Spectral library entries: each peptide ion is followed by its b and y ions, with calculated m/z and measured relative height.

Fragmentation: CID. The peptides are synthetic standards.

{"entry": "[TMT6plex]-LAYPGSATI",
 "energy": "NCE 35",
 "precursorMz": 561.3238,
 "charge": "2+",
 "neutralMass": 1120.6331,
 "ions": [[545.293, 100, "y6+"], [577.355, 96, "b3+"], [889.498, 67, "b7+"], [448.240, 42, "y5+"], [343.254, 29, "b1+"], [414.291, 25, "b2+"], [233.150, 21, "y2+"], [708.356, 12, "y7+"], [779.393, 8, "y8+"], [818.461, 8, "b6+"], [304.187, 4, "y3+"], [990.546, 4, "b8+"]]}

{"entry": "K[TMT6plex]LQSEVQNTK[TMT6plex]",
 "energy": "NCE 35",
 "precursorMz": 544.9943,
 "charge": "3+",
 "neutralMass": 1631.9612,
 "ions": [[457.779, 100, "b6++"], [629.354, 57, "b9++"], [521.808, 53, "b7++"], [376.276, 37, "y1+"], [719.425, 35, "y4+"], [408.245, 33, "b5++"], [591.366, 33, "y3+"], [578.830, 27, "b8++"], [477.323, 21, "y2+"], [914.551, 18, "b6+"], [815.482, 15, "b5+"], [360.216, 13, "y4++"], [409.750, 13, "y5++"], [599.408, 9, "b3+"], [343.724, 8, "b4++"], [471.349, 8, "b2+"], [517.788, 6, "y7++"], [474.272, 3, "y6++"], [686.440, 3, "b4+"], [818.493, 3, "y5+"], [296.187, 2, "y3++"], [300.208, 2, "b3++"], [1042.609, 2, "b7+"], [581.817, 1, "y8++"]]}

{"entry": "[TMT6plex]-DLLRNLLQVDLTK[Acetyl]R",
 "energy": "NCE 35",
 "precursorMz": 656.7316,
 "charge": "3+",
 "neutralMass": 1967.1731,
 "ions": [[705.419, 100, "b10++"], [559.356, 45, "y4+"], [812.485, 36, "b12++"], [598.372, 22, "b8++"], [761.961, 13, "b11++"], [901.510, 12, "y7+"], [345.197, 10, "b1+"], [647.906, 10, "b9++"], [674.383, 10, "y5+"], [773.452, 10, "y6+"], [897.538, 8, "b13++"], [421.258, 7, "b5++"], [364.237, 6, "b4++"], [534.342, 6, "b7++"], [571.365, 6, "b3+"], [446.272, 4, "y3+"], [477.800, 4, "b6++"], [755.957, 4, "y12++"], [458.281, 3, "b2+"], [1014.594, 3, "y8+"], [1127.678, 3, "y9+"], [621.364, 2, "y10++"], [1067.677, 2, "b7+"], [1241.721, 2, "y10+"], [699.415, 1, "y11++"], [727.466, 1, "b4+"], [841.509, 1, "b5+"], [954.593, 1, "b6+"]]}

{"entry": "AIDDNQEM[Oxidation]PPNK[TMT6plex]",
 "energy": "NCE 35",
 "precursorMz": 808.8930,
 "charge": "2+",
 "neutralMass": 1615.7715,
 "ions": [[684.424, 100, "y4+"], [933.362, 26, "b8+"], [831.460, 13, "y5+"], [786.326, 8, "b7+"], [960.502, 7, "y6+"], [587.371, 6, "y3+"], [376.276, 4, "y1+"], [529.225, 3, "b5+"], [601.805, 3, "y8++"], [657.284, 3, "b6+"], [716.832, 3, "y10++"], [1088.561, 3, "y7+"], [490.319, 2, "y2+"], [659.319, 2, "y9++"], [773.374, 2, "y11++"], [1241.510, 2, "b11+"], [544.784, 1, "y7++"]]}

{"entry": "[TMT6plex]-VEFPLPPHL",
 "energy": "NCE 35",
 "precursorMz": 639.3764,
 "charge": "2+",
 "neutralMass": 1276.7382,
 "ions": [[815.486, 100, "b5+"], [463.266, 56, "y4+"], [573.829, 34, "b8++"], [269.161, 11, "y2+"], [605.350, 9, "b3+"], [366.214, 7, "y3+"], [458.281, 7, "b2+"], [912.539, 7, "b6+"], [702.402, 4, "b4+"], [820.472, 4, "y7+"], [329.239, 2, "b1+"], [673.403, 2, "y6+"]]}